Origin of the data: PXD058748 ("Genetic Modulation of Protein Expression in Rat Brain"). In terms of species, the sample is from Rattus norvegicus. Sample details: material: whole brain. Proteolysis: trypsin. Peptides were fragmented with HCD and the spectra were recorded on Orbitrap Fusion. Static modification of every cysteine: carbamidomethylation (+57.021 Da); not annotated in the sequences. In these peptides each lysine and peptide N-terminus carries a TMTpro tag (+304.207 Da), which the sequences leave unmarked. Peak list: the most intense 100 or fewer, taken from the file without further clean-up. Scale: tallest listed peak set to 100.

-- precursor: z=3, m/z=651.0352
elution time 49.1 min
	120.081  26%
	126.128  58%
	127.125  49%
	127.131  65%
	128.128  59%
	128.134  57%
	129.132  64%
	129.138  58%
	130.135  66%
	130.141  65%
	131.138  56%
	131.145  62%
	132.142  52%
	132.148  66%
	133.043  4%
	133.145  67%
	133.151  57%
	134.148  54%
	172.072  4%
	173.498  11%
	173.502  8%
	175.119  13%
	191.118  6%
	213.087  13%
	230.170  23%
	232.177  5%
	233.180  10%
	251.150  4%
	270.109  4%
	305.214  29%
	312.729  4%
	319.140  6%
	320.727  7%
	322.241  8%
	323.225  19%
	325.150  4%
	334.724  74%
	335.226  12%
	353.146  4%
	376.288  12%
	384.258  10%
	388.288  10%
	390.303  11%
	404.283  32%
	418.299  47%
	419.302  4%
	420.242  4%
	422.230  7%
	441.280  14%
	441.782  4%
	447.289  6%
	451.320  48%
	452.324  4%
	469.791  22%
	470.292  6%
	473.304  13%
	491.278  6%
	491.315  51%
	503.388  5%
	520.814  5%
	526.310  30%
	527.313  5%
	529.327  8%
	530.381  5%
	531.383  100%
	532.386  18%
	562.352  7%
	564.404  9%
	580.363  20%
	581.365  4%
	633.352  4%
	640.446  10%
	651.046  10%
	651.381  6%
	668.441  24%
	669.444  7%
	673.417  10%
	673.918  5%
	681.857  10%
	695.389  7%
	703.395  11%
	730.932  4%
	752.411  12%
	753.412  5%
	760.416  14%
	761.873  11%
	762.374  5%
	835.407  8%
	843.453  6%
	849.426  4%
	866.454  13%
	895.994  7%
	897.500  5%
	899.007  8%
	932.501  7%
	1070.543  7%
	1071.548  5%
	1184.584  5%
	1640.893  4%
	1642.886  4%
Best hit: ILHVNGFNGDEK - 0.99
Modified residues: only the fixed ones
Molecular formula: C75[13C]14H141N19[15N]4O25
Precursor error: +0.9 ppm
Intensity explained: 76%
Species: Rattus norvegicus
Measured neutral mass: 1950.084 Da
Matched peaks:
* 120.081 = immonium F
* 126.128 = reporter
* 127.125 = reporter
* 127.131 = reporter
* 128.128 = reporter
* 128.134 = reporter
* 129.132 = reporter
* 129.138 = reporter
* 130.135 = reporter
* 130.141 = reporter
* 131.138 = reporter
* 131.145 = reporter
* 132.142 = reporter
* 132.148 = reporter
* 133.145 = reporter
* 133.151 = reporter
* 134.148 = reporter
* 172.072 = int(NG)
* 251.150 = int(LH)
* 305.214 = cleaved tag
* 319.140 = int(NGF)
* 334.724 = b3²⁺
* 335.226 = b3²⁺+i
* 384.258 = b4²⁺
* 390.303 = a1
* 418.299 = b1
* 419.302 = b1+i
* 441.280 = b5²⁺
* 441.782 = b5²⁺+i
* 451.320 = y1
* 452.324 = y1+i
* 469.791 = b6²⁺
* 470.292 = b6²⁺+i
* 503.388 = a2
* 531.383 = b2
* 532.386 = b2+i
* 562.352 = y2-H2O
* 580.363 = y2
* 581.365 = y2+i
* 640.446 = a3
* 668.441 = b3
* 669.444 = b3+i
* 695.389 = y3
* 752.411 = y4
* 753.412 = y4+i
* 849.426 = y5-NH3
* 866.454 = y5
* 1070.543 = y7
* 1071.548 = y7+i
* 1184.584 = y8